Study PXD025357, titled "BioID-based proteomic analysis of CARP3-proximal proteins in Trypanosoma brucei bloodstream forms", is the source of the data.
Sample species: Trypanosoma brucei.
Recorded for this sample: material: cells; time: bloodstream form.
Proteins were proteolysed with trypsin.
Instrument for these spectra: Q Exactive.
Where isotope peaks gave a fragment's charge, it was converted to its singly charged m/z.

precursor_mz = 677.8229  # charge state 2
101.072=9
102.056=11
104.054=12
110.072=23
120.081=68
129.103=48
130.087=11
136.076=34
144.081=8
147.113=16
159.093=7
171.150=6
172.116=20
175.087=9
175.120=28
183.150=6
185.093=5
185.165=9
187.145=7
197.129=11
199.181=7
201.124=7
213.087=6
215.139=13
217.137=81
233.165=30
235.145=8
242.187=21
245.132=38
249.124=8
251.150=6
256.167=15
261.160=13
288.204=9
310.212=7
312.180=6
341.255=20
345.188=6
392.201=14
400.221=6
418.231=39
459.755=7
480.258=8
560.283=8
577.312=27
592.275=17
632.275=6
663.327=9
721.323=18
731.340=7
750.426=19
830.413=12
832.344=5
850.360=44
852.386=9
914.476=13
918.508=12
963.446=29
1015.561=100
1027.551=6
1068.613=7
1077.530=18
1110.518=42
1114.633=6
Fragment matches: {"147.113": "y1 +K", "418.231": "y4 +PSS", "592.275": "y5 +C[+71.0371]", "721.323": "y6 +E", "850.360": "y7 +E", "963.446": "y8 +I", "1110.518": "y9 +F", "245.132": "b2 +MI", "392.201": "b3 +F", "129.103": "y1-H2O", "130.087": "y1-NH3", "400.221": "y4-H2O", "217.137": "a2", "102.056": "immonium E", "104.054": "immonium M", "120.081": "immonium F"}
Possible sequences: {"MIFIEEC[+71.0371]PSSK": "90%"}
Molecular formula: C59H95N13O19S2
Calculated mass: 1353.6309 Da
Explained intensity: 43%
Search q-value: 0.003
Taxon: Trypanosoma brucei
Order not shown by the fragments: M1-I2, P8-S10